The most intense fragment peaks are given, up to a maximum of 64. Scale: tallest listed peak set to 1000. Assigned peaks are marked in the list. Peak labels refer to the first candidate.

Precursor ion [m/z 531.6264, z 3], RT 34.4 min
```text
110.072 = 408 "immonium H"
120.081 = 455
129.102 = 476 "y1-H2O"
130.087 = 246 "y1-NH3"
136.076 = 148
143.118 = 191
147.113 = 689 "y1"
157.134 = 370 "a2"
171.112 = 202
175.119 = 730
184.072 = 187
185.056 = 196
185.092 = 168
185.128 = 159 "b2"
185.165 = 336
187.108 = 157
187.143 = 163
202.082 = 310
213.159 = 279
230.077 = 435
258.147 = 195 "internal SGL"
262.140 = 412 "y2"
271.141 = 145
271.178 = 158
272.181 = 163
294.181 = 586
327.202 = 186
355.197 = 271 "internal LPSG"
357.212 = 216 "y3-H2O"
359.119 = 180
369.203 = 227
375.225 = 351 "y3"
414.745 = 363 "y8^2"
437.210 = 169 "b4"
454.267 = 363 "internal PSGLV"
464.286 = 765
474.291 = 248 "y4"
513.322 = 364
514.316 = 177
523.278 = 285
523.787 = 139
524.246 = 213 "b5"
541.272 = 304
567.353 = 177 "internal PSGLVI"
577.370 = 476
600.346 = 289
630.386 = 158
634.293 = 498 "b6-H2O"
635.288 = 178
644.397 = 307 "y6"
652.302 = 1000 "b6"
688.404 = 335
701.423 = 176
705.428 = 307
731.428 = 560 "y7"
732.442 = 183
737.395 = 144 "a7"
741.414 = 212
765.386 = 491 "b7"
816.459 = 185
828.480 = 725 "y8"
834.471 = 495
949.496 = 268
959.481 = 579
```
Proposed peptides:
- ALDHSQLPSGLVIDK: almost certain
Modified residues: none; Molecular formula: C70H117N19O23; Calculated monoisotopic mass: 1591.8570 Da; Error: +0.3 ppm; Explained intensity: 44%; Bonds covered: 11 of 14; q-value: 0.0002; Measured neutral mass: 1591.857 Da; Residues whose order the peaks leave open: A1-L2, D3-H4, G10-L11
Probable co-eluting peptide: NDEQLGLFK [z=2] - b2 230.077, y2 294.181, b3 359.119, y4 464.286, y5 577.370, y6 705.428, y7 834.471, y8 949.496

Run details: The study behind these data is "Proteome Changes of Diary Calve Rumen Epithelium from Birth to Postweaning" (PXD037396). Organism(s): Bos taurus. Sample details: strain: Holstein; material: rumen epithelium. Enzyme: trypsin. Instrument used: Q Exactive HF. Fragmentation used: HCD.